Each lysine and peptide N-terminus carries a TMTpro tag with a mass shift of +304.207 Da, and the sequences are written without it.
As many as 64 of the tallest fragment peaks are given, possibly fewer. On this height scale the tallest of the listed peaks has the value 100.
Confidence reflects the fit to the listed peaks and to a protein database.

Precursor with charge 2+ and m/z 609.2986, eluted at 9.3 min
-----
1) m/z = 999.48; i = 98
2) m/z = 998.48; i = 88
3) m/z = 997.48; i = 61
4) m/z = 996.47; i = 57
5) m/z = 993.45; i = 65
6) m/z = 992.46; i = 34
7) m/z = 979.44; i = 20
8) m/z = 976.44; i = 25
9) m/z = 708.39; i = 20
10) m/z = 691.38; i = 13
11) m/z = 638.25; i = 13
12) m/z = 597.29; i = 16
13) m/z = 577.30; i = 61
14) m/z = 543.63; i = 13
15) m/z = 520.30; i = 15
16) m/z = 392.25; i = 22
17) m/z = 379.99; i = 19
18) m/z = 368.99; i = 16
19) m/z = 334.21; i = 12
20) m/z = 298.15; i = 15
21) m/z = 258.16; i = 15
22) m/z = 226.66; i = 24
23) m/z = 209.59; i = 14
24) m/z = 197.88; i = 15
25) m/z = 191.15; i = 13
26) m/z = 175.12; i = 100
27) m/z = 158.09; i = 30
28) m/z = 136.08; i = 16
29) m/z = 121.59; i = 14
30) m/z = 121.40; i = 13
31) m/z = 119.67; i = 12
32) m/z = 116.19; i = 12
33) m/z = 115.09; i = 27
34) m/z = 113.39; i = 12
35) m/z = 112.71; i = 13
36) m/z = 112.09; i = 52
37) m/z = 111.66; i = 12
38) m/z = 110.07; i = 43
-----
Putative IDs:
#1 SQTSM(ox)GMR (60%)
#2 SQTSMGM(ox)R (35%)
Source protein: Calcium uptake protein 1, mitochondrial (MICU1, Q9BPX6)
Taxon: Homo sapiens
Observed mass: 1216.583 Da
Fragment annotation (top candidate):
175.12	y1
392.25	b1
520.30	b2
708.39	b4
158.09	y1-NH3
577.30	parent-CH4SO++
112.09	immonium R-NH3

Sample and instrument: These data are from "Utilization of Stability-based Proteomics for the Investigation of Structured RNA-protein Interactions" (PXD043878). This sample is of Homo sapiens origin. Sample conditions: strain: LNCaP; material: nuclear lysate. The enzyme used for digestion was trypsin. The instrument was Orbitrap Exploris 480, and the fragmentation method was HCD.